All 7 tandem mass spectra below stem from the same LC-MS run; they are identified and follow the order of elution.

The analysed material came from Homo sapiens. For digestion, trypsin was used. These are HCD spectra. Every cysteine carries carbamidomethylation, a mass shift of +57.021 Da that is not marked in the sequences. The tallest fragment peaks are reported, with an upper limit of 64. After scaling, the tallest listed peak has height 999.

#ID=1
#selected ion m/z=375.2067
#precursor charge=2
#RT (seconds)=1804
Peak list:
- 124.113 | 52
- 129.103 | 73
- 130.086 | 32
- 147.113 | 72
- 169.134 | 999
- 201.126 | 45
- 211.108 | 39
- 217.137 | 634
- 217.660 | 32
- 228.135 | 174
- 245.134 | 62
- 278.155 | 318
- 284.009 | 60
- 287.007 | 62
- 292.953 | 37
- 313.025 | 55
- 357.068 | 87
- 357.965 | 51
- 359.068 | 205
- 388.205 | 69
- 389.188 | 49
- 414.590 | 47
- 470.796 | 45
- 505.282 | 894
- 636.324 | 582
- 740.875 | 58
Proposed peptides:
- LMVQMK: 95%
Mods: none; Elemental formula: C32H60N8O8S2
Identified fragments: y1-H2O 129.103 | y1-NH3 130.086 | y1 147.113 | a2 217.137 | int. VQ 228.135 | b2 245.134 | y2 278.155 | y3-H2O 388.205 | y3-NH3 389.188 | y4 505.282 | y5 636.324

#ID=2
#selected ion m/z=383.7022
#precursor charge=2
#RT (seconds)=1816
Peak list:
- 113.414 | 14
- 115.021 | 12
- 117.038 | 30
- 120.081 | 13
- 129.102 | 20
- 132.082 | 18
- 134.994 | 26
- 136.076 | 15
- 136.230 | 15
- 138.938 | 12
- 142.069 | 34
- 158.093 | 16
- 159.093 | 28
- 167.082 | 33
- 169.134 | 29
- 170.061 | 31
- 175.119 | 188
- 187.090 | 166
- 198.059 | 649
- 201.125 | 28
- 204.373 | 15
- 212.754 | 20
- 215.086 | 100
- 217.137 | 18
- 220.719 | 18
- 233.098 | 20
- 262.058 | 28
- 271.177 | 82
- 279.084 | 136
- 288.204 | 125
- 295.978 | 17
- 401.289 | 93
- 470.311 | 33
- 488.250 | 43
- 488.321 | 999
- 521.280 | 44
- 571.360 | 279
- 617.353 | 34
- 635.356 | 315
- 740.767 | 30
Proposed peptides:
- MM(ox)SILR: 90%
- MM(ox)SLLR: 10%
Mass alone cannot separate the I and L versions.
Mods: oxidation on M2; Elemental formula: C31H59N9O9S2
Identified fragments for the first candidate: y1-NH3 158.093 | y1 175.119 | int. SI 201.125 | b2-CH4SO 215.086 | y2-NH3 271.177 | b2 279.084 | y2 288.204 | y3 401.289 | y4-H2O 470.311 | y4 488.321 | y5-CH4SO 571.360 | y5 635.356

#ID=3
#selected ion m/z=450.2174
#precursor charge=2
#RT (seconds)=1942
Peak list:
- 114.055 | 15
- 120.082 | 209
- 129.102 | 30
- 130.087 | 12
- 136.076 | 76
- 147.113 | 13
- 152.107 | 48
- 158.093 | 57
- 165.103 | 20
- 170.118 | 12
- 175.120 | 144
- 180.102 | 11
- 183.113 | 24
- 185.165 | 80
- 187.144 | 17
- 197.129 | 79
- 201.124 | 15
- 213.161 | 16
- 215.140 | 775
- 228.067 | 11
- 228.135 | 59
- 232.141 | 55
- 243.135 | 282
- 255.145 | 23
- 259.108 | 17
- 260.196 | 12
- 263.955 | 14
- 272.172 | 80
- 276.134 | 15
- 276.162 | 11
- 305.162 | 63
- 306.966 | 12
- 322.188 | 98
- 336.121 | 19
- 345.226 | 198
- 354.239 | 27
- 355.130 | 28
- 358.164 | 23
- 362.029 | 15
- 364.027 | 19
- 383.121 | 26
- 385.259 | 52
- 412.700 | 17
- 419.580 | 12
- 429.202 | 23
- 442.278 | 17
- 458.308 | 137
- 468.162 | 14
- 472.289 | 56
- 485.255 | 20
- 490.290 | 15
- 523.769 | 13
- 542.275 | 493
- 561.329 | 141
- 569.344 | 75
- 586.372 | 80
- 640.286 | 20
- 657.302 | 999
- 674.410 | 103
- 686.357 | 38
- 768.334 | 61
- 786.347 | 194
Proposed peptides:
- LEDGYFR: 99%
Mods: none; Elemental formula: C41H58N10O13
Identified fragments: F immonium 120.082 | Y immonium 136.076 | y1-NH3 158.093 | y1 175.120 | a2 215.140 | b2 243.135 | y2-NH3 305.162 | y2 322.188 | int. DGY 336.121 | b3 358.164 | y3 485.255 | y4 542.275 | y5 657.302 | y6-H2O 768.334 | y6 786.347

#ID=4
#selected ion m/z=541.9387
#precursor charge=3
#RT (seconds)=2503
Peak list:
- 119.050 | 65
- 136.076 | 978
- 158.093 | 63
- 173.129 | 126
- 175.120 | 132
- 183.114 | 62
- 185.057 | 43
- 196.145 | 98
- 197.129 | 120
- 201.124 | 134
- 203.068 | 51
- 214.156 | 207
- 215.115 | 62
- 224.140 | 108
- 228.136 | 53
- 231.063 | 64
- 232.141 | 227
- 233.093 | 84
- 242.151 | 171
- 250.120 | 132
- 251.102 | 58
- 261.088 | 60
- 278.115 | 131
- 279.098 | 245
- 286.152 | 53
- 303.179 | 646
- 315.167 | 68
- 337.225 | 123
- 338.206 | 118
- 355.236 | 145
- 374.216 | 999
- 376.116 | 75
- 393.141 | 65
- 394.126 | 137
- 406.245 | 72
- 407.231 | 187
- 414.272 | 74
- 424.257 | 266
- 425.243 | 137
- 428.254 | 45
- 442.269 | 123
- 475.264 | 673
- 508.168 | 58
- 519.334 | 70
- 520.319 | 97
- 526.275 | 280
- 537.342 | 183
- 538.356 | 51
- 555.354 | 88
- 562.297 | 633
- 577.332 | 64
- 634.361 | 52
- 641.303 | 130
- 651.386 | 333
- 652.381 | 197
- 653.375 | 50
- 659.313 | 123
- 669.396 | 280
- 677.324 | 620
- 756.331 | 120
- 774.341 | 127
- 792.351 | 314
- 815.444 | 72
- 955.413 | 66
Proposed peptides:
- QILSLNYDDSTAAGR: 99%
Mods: none; Elemental formula: C68H110N20O26
Identified fragments: Y immonium 136.076 | y1-NH3 158.093 | int. LS-CO 173.129 | y1 175.120 | int. LS-H2O 183.114 | int. DS-H2O 185.057 | int. LS 201.124 | int. DS 203.068 | a2 214.156 | y2-NH3 215.115 | b2-H2O 224.140 | int. LN 228.136 | int. DD 231.063 | y2 232.141 | b2 242.151 | int. NY-CO 250.120 | int. YD-CO 251.102 | int. NY 278.115 | int. YD 279.098 | y3-NH3 286.152 | y3 303.179 | int. SLN 315.167 | b3-H2O 337.225 | b3-NH3 338.206 | b3 355.236 | y4 374.216 | int. NYD 393.141 | int. YDD 394.126 | a4 414.272 | b4-H2O 424.257 | b4-NH3 425.243 | int. LSLN 428.254 | b4 442.269 | y5 475.264 | int. NYDD 508.168 | b5-H2O 537.342 | b5 555.354 | y6 562.297 | b6-H2O 651.386 | y7-H2O 659.313 | b6 669.396 | y7 677.324 | y8-H2O 774.341 | y8 792.351 | y9 955.413

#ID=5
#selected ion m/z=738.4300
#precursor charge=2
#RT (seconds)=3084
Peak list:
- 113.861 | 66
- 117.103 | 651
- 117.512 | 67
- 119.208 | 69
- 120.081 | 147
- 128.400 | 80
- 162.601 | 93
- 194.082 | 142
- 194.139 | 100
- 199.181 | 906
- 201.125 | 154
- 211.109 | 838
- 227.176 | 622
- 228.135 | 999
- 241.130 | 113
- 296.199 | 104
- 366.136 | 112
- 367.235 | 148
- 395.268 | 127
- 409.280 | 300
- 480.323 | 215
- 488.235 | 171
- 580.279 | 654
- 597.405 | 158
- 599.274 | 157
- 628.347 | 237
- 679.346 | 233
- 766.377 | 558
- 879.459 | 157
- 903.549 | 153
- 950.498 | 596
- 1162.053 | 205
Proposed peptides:
- LIVSLALSVGTQM(ox)K: 90%
Mods: oxidation on M13; Elemental formula: C65H118N16O20S
Identified fragments: a2 199.181 | int. SL 201.125 | b2 227.176 | b4-H2O 395.268 | y5 580.279 | b6 597.405 | y6 679.346 | y7 766.377 | y8 879.459 | y9 950.498

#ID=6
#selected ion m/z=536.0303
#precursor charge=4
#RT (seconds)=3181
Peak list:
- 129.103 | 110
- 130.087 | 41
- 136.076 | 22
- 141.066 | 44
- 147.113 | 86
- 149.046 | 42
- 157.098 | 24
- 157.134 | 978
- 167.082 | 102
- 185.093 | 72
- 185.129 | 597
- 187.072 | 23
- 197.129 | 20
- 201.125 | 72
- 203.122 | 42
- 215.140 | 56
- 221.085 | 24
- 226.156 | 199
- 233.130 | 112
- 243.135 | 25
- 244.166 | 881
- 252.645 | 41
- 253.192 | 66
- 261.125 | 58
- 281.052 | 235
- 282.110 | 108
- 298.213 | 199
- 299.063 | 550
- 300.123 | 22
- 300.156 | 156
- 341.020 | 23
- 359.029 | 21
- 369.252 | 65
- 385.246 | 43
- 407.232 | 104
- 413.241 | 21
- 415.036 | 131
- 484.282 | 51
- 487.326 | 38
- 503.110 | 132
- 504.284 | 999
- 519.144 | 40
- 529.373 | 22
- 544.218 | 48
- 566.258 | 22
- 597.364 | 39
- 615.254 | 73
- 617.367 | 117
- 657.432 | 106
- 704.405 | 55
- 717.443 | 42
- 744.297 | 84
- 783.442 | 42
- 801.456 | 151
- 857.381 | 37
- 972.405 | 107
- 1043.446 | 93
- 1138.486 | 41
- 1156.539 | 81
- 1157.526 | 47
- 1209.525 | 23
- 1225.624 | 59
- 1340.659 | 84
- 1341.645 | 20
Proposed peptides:
- ALLADIEAHYQDPSLPYPK: 99%
Mods: none; Elemental formula: C99H149N23O30
Identified fragments: y1-H2O 129.103 | y1-NH3 130.087 | Y immonium 136.076 | y1 147.113 | int. PS-CO 157.098 | a2 157.134 | int. PS-H2O 167.082 | int. PS 185.093 | b2 185.129 | int. AD 187.072 | int. SL 201.125 | int. IE-CO 215.140 | y2-H2O 226.156 | int. PY-CO 233.130 | int. IE 243.135 | y2 244.166 | y4++ 252.645 | int. PY 261.125 | int. DPS-H2O 282.110 | b3 298.213 | int. DPS 300.123 | int. LAD 300.156 | b4 369.252 | y3 407.232 | int. LLAD 413.241 | b5 484.282 | y4 504.284 | int. HYQD 544.218 | b6 597.364 | y5 617.367 | y6 704.405 | y7-H2O 783.442 | y7 801.456 | b11 1225.624 | b12 1340.659

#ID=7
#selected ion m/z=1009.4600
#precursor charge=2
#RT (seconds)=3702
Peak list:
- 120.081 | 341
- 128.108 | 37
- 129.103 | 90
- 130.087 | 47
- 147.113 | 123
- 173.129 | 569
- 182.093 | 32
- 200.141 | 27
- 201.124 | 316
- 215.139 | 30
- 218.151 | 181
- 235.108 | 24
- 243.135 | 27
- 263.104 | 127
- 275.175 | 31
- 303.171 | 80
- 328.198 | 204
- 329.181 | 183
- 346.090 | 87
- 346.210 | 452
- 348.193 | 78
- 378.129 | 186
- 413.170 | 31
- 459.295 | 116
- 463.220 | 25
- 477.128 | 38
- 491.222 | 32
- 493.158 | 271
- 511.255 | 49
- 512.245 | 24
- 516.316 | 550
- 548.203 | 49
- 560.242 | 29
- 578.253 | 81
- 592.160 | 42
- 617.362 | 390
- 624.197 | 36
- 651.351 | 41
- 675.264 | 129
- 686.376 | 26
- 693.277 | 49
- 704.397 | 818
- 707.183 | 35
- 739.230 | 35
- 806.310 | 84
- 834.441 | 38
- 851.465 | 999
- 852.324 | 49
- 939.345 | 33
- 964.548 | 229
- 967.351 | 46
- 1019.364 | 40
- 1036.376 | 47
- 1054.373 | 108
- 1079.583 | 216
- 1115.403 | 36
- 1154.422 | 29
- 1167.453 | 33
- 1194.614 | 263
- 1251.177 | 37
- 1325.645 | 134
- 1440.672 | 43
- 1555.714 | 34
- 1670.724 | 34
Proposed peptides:
- SIFDDDMDDIFSTGIQAK: 99%
Mods: none; Elemental formula: C87H132N20O33S
Identified fragments: F immonium 120.081 | y1-H2O 129.103 | y1-NH3 130.087 | y1 147.113 | a2 173.129 | y2-H2O 200.141 | b2 201.124 | y2 218.151 | int. FS 235.108 | int. FD 263.104 | y3-H2O 328.198 | y3-NH3 329.181 | int. DDD 346.090 | y3 346.210 | b3 348.193 | int. FDD 378.129 | y4 459.295 | b4 463.220 | int. DDDM 477.128 | int. FDDD 493.158 | y5 516.316 | b5-H2O 560.242 | b5 578.253 | y6 617.362 | b6-H2O 675.264 | b6 693.277 | y7 704.397 | b7-H2O 806.310 | y8-NH3 834.441 | y8 851.465 | b8 939.345 | y9 964.548 | b9 1054.373 | y10 1079.583 | b10 1167.453 | y11 1194.614 | y12 1325.645 | y13 1440.672 | y14 1555.714 | y15 1670.724